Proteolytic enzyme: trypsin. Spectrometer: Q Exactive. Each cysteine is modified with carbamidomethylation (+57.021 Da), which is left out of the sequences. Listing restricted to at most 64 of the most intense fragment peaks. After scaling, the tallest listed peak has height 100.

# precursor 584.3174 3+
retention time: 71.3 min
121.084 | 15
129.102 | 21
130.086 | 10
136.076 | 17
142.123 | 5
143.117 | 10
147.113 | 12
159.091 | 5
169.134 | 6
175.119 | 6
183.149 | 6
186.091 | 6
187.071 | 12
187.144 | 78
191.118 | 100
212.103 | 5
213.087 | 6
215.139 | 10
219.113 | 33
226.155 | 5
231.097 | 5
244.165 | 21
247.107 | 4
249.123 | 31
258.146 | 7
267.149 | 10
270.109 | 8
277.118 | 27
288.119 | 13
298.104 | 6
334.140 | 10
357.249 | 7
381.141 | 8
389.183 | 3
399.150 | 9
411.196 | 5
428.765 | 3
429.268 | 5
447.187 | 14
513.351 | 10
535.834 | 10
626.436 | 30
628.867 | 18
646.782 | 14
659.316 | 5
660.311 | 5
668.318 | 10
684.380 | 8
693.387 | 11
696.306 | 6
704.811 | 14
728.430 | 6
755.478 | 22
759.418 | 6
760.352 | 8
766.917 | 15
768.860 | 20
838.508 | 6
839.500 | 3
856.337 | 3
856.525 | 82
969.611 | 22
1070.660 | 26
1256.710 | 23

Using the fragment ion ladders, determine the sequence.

Taking the precursor at m/z 584.3174 with its charge of 3+, we get a neutral mass of 1749.930 Da.

In the y series, reading runs from the C-terminus and begins at water plus a proton (19.018):
y1 147.113: +128.095 = K
y2 244.165: +97.052 = P
y3 357.249: +113.084 = L/I
y4 513.351: +156.102 = R
y5 626.436: +113.085 = L/I
y6 755.478: +129.042 = E
y7 856.525: +101.047 = T
y8 969.611: +113.086 = L/I
y9 1070.660: +101.049 = T
y11 1256.710: +186.050 = a gap consistent with A + D, or E + G
Going from the last y ion to the whole peptide (MH+): 494.23 = an open gap

The steps fix [494.23][186.050]TLTELRLPK, where a mass stands for residues that they leave open. L is written for L/I.

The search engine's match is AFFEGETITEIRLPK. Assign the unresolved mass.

The gap of 494.23 is AFFE, calculated 494.217.
The gap of 186.050 is GE, calculated 186.064.
Peptide mass: 1749.930 Da (calculated).

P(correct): 99%
Interpreted peaks:
147.113,y1
244.165,y2
357.249,y3
513.351,y4
626.436,y5
755.478,y6
856.525,y7
428.765,y7^2+
969.611,y8
1070.660,y9
535.834,y9^2+
1256.710,y11
628.867,y11^2+
693.387,y12^2+
766.917,y13^2+
219.113,b2
129.102,y1-H2O
130.086,y1-NH3
226.155,y2-H2O
838.508,y7-H2O
839.500,y7-NH3
684.380,y12-H2O^2+
191.118,a2
187.071,EG internal
187.144,TI-CO internal
213.087,ET-H2O internal
215.139,TI internal
231.097,ET internal
249.123,FE-CO internal
270.109,GET-H2O internal
277.118,FE internal
288.119,GET internal
334.140,FEG internal